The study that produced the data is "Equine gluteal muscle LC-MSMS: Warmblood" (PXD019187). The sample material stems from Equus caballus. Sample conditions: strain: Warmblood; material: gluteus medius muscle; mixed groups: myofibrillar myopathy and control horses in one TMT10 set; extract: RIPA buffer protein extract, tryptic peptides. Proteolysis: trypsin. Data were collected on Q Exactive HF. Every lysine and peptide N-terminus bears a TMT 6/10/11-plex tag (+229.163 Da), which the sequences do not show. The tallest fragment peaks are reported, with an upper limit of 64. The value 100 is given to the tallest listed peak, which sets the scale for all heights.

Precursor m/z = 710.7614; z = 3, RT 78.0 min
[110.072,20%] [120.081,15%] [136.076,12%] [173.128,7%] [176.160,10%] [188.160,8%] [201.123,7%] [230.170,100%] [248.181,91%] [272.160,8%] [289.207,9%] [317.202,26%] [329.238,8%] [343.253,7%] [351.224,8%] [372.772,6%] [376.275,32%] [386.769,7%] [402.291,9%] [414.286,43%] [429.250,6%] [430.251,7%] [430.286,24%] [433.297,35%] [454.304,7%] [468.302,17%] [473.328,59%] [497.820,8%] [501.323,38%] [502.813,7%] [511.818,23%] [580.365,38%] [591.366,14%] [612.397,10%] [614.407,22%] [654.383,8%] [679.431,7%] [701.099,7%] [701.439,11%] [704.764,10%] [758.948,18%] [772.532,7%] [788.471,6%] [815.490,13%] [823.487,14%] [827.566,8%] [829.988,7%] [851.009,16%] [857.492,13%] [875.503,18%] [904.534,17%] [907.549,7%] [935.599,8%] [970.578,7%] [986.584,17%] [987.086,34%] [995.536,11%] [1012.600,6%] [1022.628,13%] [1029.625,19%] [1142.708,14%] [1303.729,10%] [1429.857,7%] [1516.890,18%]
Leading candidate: SLAISSSLLSDVVRPK (prob. 0.99)
PTMs: only the fixed ones | Molecular formula: C89[13C]8H170N22[15N]2O28 | Monoisotopic mass: 2129.2825 Da | Precursor mass error: -9.5 ppm | Backbone bonds with an ion: 12 of 15 | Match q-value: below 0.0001 | Protein's organism: Equus caballus | Measured neutral mass: 2129.262 Da | Stretches of unproven order: S10-D11, V12-R14
Assignments: {"internal-IS-CO": 173.13, "internal-IS": 201.12, "whole tag": 230.17, "internal-AIS": 272.16, "a1": 289.21, "b1": 317.20, "y1": 376.28, "a2": 402.29, "y5^2": 414.29, "b2": 430.29, "y2": 473.33, "b3": 501.32, "y3-NH3": 612.40, "b4": 614.41, "b5": 701.44, "prec-H2O^3": 704.76, "y12^2": 758.95, "b6": 788.47, "y13^2": 815.49, "y5": 827.57, "y14^2": 851.01, "b7-H2O": 857.49, "b7": 875.50, "y15^2": 907.55, "b8-H2O": 970.58, "y7-NH3": 1012.60, "y7": 1029.63, "y8": 1142.71, "b11": 1303.73, "y11": 1429.86, "y12": 1516.89}